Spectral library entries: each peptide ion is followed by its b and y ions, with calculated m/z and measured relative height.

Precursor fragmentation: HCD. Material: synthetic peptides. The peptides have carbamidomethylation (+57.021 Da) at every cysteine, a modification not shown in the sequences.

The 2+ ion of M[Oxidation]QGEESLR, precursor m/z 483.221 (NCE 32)
175.119 16 y1
276.101 15 b2
288.203 8 y2
333.123 3 b3
375.235 29 y3
462.165 1 b4
504.278 24 y4
633.320 17 y5
690.342 100 y6
818.400 13 y7

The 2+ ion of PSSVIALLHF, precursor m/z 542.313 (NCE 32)
166.086 3 y1
185.092 33 b2
272.124 23 b3
303.145 100 y2
357.221 2 y6++
371.193 19 b4
416.229 25 y3
459.774 5 b9++
529.313 15 y4
555.314 14 b6
600.350 35 y5
668.398 13 b7
713.434 33 y6
781.482 3 b8
812.503 9 y7
899.535 26 y8
986.567 35 y9

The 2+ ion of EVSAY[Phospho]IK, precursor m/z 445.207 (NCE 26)
147.113 5 y1
229.118 8 b2
260.197 12 y2
287.635 1 y4++
331.151 29 y5++
380.686 1 y6++
503.227 45 y3
574.264 27 y4
630.217 1 b5
661.296 100 y5
760.364 1 y6

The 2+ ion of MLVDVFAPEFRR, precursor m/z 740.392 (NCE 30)
175.119 20 y1
245.132 30 b2
459.227 20 b4
478.288 10 y3
511.283 100 y8++
618.330 20 y10++
704.384 20 y5
775.421 10 y6
922.489 10 y7

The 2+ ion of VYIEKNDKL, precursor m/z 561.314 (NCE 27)
132.102 4 y1
260.197 9 y2
263.139 71 b2
376.223 9 b3
430.248 42 y7++
489.267 7 y4
495.766 11 b8++
505.266 13 b4
511.779 55 y8++
617.362 20 y5
746.404 45 y6
747.404 13 b6
859.488 100 y7
862.430 10 b7
990.525 4 b8
1022.552 18 y8

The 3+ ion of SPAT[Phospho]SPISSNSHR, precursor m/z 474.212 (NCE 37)
175.119 54 y1
185.092 29 b2
256.129 10 b3
312.178 10 y2
344.162 4 y6++
399.210 21 y3
449.230 12 y8++
513.253 21 y4
583.253 7 y10++
600.285 39 y5
687.317 100 y6
800.401 18 y7
897.454 10 y8
984.486 5 y9

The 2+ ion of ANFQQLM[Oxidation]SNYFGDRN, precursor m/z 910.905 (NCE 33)
133.061 4 y1
186.087 94 b2
289.162 49 y2
333.156 53 b3
404.189 32 y3
443.196 7 y7++
461.210 100 y4
589.273 16 b5
608.279 67 y5
702.357 10 b6
771.342 38 y6
849.392 3 b7
885.385 32 y7
972.417 89 y8
1119.452 57 y9
1213.531 3 b10
1232.536 45 y10
1360.599 35 y11
1488.654 7 y12

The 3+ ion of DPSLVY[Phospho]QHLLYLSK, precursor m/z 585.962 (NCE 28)
147.113 17 y1
213.087 28 b2
234.145 23 y2
300.119 23 b3
347.229 6 y3
413.203 4 b4
510.292 13 y4
622.807 50 y9++
623.797 4 b10++
672.342 100 y10++
728.884 41 y11++
736.460 6 y6
772.400 42 y12++
873.519 16 y7
1001.578 6 y8
1244.608 11 y9

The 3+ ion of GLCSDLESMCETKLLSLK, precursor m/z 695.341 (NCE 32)
147.113 59 y1
171.113 52 b2
260.197 31 y2
331.143 39 b3
347.229 56 y3
460.313 28 y4
533.202 5 b5
546.310 30 y9++
573.397 26 y5
611.830 28 y10++
655.346 90 y11++
701.492 13 y6
719.868 69 y12++
776.410 65 y13++
802.540 27 y7
833.923 58 y14++
877.439 100 y15++
931.582 22 y8
957.454 86 y16++
1091.613 60 y9
1222.653 31 y10
1309.685 52 y11
1438.728 22 y12

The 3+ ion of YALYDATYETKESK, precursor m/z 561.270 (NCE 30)
147.113 27 y1
235.108 100 b2
246.145 3 y4++
348.192 18 b3
442.722 12 y7++
491.282 13 y4
493.245 16 y8++
528.764 26 y9++
586.278 43 y10++
592.330 47 y5
667.809 81 y11++
721.373 66 y6
724.351 90 y12++
759.870 52 y13++
798.367 5 b7
884.436 66 y7
985.484 48 y8
1056.521 43 y9
1171.548 58 y10
1334.611 21 y11

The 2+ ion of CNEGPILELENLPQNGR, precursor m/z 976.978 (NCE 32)
175.119 9 y1
232.140 7 y2
275.081 24 b2
346.183 7 y3
404.123 17 b3
461.145 8 b4
474.242 4 y4
558.198 1 b5
571.295 100 y5
671.282 4 b6
684.379 14 y6
784.366 2 b7
798.422 25 y7
913.408 2 b8
927.464 27 y8
1026.492 2 b9
1040.548 36 y9
1169.591 40 y10
1282.675 34 y11
1395.759 4 y12
1492.812 16 y13
1549.833 15 y14
1678.876 3 y15

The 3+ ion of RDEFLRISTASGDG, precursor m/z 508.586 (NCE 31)
191.066 32 y2
248.088 6 y3
272.135 2 b2
335.120 9 y4
401.178 3 b3
409.219 6 b6++
465.761 2 b7++
509.277 34 b8++
548.246 2 b4
559.801 41 b9++
595.320 100 b10++
638.836 71 b11++
667.347 90 b12++
724.860 66 b13++